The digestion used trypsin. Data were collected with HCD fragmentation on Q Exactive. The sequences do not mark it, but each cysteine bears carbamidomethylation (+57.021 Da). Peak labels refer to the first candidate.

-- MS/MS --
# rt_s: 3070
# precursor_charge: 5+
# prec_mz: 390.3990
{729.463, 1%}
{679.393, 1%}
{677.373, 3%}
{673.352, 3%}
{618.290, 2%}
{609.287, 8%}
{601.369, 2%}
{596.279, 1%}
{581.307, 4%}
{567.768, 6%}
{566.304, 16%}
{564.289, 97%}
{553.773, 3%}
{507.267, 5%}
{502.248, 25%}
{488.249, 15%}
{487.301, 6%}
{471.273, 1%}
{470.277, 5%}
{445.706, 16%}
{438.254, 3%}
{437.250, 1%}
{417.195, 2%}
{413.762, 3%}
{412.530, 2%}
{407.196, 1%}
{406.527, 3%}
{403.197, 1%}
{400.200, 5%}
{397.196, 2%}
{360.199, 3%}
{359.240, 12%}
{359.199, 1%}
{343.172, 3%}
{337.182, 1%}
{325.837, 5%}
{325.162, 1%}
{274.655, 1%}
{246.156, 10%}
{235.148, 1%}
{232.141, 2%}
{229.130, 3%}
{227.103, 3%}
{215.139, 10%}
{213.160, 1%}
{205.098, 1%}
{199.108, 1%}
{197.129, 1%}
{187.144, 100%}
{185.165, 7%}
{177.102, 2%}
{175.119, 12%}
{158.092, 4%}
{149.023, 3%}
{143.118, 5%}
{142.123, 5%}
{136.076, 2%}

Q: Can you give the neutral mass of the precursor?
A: Neutral mass: 1946.959 Da; formula: (m/z − 1.00728) × 5.

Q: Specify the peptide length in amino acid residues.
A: It contains 16 residues.

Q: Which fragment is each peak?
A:
y1-NH3: 158.092
y1: 175.119
y2-NH3: 229.130
y2: 246.156
b5²⁺: 337.182
y3: 359.240
b10³⁺: 412.530
b6²⁺: 417.195
b7²⁺: 445.706
y4-NH3: 470.277
y4: 487.301
b8²⁺: 502.248
b9²⁺: 567.768
b10-H2O²⁺: 609.287
b10²⁺: 618.290
b5: 673.352

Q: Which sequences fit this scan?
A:
1. HRIEHCGLMTPEQIAR (confidence 0.99)